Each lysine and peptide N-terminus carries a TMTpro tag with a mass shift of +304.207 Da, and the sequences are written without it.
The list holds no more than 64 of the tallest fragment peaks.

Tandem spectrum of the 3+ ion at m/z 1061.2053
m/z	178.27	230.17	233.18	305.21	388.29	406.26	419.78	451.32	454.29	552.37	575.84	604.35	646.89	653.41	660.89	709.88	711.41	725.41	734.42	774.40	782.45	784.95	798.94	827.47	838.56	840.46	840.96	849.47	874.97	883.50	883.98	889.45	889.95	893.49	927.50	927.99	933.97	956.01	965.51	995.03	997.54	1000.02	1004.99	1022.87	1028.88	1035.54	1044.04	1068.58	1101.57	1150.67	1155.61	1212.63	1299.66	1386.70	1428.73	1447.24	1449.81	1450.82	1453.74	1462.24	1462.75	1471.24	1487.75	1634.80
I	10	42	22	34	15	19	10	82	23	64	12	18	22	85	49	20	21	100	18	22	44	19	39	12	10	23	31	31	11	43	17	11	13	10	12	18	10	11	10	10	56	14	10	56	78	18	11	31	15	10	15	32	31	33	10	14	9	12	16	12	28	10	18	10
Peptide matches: {"TKS(ph)ENGLEFTSSGSANTETTK": "firm"}
Modifications: phosphorylation on S3
Chemical formula: C113[13C]21H221N28[15N]6O51P
Calculated mass: 3180.6009 Da
Precursor error: -2.2 ppm
Share of listed intensity explained: 62%
Bond coverage: 16 of 20
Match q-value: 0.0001
Order not fixed by the main ion series: S3-L7
Ions assigned:
725.41 b8-H3PO4++
653.41 y3
451.32 y1
552.37 y2
997.54 y6
660.89 b7-H3PO4++
782.45 y4
883.50 y5
798.94 b9-H3PO4++
305.21 intact tag
1386.70 y11
1212.63 y9
849.47 b10-H3PO4++
1299.66 y10
1068.58 y7
454.29 b3-H3PO4++
774.40 b8++
709.88 b7++
406.26 b1
1487.75 y12
604.35 b6-H3PO4++
1155.61 y8
889.95 b10-NH3++
575.84 b5-H3PO4++
1450.82 b8-H3PO4 M+1
889.45 b10-H2O++
1044.04 b15-H3PO4++
419.78 b2++
1150.67 b5-H3PO4
1004.99 b13-H2O++
838.56 b2
1634.80 y13
1449.81 b8-H3PO4

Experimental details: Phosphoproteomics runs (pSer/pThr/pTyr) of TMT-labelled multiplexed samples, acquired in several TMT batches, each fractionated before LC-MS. Enzymatic digestion was performed using trypsin. Fragmentation was carried out by HCD.